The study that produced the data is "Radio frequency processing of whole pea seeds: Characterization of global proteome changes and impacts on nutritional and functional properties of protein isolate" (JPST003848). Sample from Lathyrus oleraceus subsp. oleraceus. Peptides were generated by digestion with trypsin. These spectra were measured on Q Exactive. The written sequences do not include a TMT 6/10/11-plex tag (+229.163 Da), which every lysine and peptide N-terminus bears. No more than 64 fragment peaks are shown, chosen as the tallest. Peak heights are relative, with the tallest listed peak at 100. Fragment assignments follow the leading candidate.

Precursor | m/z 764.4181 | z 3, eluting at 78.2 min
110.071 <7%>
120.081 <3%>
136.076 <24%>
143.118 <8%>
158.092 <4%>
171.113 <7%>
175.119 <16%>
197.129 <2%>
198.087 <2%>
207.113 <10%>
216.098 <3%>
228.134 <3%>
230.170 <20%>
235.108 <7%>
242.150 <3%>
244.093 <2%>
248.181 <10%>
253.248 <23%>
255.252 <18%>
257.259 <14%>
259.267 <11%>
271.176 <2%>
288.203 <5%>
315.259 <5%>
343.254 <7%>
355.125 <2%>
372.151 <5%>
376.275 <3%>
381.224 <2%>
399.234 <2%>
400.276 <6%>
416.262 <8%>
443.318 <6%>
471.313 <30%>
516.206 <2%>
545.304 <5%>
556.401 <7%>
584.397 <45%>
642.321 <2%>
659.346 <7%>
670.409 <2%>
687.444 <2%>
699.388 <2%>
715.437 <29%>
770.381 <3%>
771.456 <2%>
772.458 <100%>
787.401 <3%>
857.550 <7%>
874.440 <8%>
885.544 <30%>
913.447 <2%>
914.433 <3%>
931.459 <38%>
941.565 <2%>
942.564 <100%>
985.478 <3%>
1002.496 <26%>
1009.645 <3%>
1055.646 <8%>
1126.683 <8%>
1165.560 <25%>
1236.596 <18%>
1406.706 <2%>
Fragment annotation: 175.119 y1 | 288.203 y2 | 416.262 y3 | 545.304 y4 | 659.346 y5 | 787.401 y6 | 874.440 y7 | 931.459 y8 | 1002.496 y9 | 1165.560 y10 | 1236.596 y11 | 1406.706 y13 | 343.254 b1 | 400.276 b2 | 471.313 b3 | 584.397 b4 | 715.437 b5 | 772.458 b6 | 885.544 b7 | 942.564 b8 | 1055.646 b9 | 1126.683 b10 | 158.092 y1-17 | 271.176 y2-17 | 399.234 y3-17 | 642.321 y5-17 | 770.381 y6-17 | 913.447 y8-18 | 914.433 y8-17 | 985.478 y9-17 | 315.259 a1 | 443.318 a3 | 556.401 a4 | 687.444 a5 | 857.550 a7 | 143.118 internal-GL-28 | 171.113 internal-GL | 198.087 internal-SQ-18 | 207.113 internal-AY-28 | 216.098 internal-SQ | 228.134 internal-GLG | 235.108 internal-AY | 242.150 internal-QL | 244.093 internal-NE | 372.151 internal-QNE | 136.076 immonium Y | 230.170 cleaved tag
Putative IDs:
#1 IGAIMGLGIAYAGSQNEQLR [very high, 99%]
PTMs: only the fixed ones | Chemical formula: C97[13C]4H168N27[15N]O30S | Precursor error: +0.8 ppm | Share of listed intensity explained: 86% | Bond coverage: 19 of 19 | Source protein: 26S proteasome non-ATPase regulatory subunit 2 homolog (KIW84_073756, A0A9D4VQC8) | Location: 479-498 | Neutral mass: 2290.232 Da | Order not shown by the fragments: none